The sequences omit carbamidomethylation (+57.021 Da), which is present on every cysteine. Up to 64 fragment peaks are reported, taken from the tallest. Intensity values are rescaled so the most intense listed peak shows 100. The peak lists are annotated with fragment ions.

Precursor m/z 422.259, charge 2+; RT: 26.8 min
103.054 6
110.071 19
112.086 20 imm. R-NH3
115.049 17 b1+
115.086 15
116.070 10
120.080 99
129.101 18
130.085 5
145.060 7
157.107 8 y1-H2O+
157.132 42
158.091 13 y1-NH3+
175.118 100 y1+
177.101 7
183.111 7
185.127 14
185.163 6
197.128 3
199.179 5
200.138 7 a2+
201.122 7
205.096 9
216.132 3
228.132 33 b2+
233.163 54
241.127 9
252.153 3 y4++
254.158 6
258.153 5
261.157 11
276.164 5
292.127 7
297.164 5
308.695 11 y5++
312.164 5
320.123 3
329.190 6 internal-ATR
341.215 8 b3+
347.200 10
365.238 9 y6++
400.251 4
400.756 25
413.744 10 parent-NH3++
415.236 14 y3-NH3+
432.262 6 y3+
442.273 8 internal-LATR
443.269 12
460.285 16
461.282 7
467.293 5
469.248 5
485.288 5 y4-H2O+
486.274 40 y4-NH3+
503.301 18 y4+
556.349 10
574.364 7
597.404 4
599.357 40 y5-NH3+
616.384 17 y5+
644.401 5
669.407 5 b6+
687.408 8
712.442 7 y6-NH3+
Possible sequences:
* (+43.01)-AILATRR (prob. 90%)
Elemental formula: C35H66N14O10; Matched intensity: 44%; Cleavages seen: 5 of 6; Source protein: Large ribosomal subunit protein bL34 (rpmH, P27901); Position in protein: 30-36; Species: Streptomyces coelicolor; Neutral mass: 842.503 Da; Order taken from the database: T5-R6

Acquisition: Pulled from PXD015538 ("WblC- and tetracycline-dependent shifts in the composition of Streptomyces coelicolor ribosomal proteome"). Sample: Streptomyces coelicolor A3(2). Sample details: strain: A3(2); material: 70S ribosome fraction; genotype: wild type; treatment: untreated. Peptides were produced with trypsin as the protease. How were the spectra acquired? On Q Exactive, using HCD.